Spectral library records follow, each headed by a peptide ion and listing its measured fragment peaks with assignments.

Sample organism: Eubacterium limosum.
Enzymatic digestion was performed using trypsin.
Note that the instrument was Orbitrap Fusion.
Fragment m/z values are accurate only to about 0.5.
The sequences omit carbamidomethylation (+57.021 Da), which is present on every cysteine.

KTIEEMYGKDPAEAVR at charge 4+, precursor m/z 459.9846
(175.2 | 17)[y1] (274.3 | 18)[y2] (328.9 | 30) (345.3 | 84)[y3] (352.7 | 44)
(353.5 | 26) (366.9 | 40)[b6 2+] (369.5 | 248)[y10 3+] (413.0 | 49) (413.6 | 46)
(424.8 | 999) (431.9 | 43) (434.5 | 48) (446.0 | 35) (448.5 | 118)[b7 2+]
(449.5 | 31) (450.6 | 18) (451.5 | 16) (472.0 | 425)[y9 2+] (473.0 | 43)
(474.3 | 176)[y4] (475.3 | 43)[y4 13C] (498.7 | 114) (522.2 | 20) (553.4 | 425)[y10 2+]
(554.1 | 305) (565.4 | 28) (598.5 | 99)[b10 2+] (599.5 | 28) (601.4 | 172)[b5]
(602.3 | 56)[b5 13C] (619.1 | 43)[y11 2+] (647.1 | 242)[b11 2+] (647.9 | 52) (682.6 | 100)[b12 2+]
(683.6 | 31) (732.4 | 117)[b6] (733.4 | 46)[b6 13C] (747.1 | 27)[b13 2+] (748.2 | 16)
Match probability: 0.99

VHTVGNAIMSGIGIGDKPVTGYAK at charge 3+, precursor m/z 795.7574
(237.2 | 67)[b2] (276.2 | 30) (320.2 | 28)[b3-H2O] (338.2 | 20)[b3] (432.4 | 39)[y8 2+]
(603.6 | 40)[y12 2+] (610.6 | 19) (688.2 | 78) (689.0 | 92) (691.0 | 31)
(732.1 | 18) (735.5 | 52)[y7] (736.5 | 18)[y7 13C] (757.1 | 155)[y23-H2O 3+ or y23-NH3 3+] (763.0 | 129)[y23 3+]
(774.5 | 21)[b8-H2O] (775.4 | 31)[b8-NH3] (778.3 | 20) (784.3 | 209) (790.0 | 290)[p-H2O 3+]
(854.2 | 43)[y17 2+] (863.6 | 31)[y8] (889.7 | 24)[y18 2+] (946.8 | 32)[y19 2+] (975.3 | 219)[y20 2+]
(976.1 | 38) (1024.8 | 373)[y21 2+] (1025.7 | 86) (1035.6 | 64)[y10] (1036.6 | 28)[y10 13C]
(1066.4 | 373)[y22-H2O 2+] (1067.2 | 110) (1075.4 | 999)[y22 2+] (1076.2 | 225) (1111.3 | 22)[b23-H2O 2+]
(1120.4 | 24)[b23 2+] (1130.3 | 19) (1162.6 | 18) (1205.7 | 35)[y12] (1206.7 | 22)[y12 13C]
Match probability: 0.99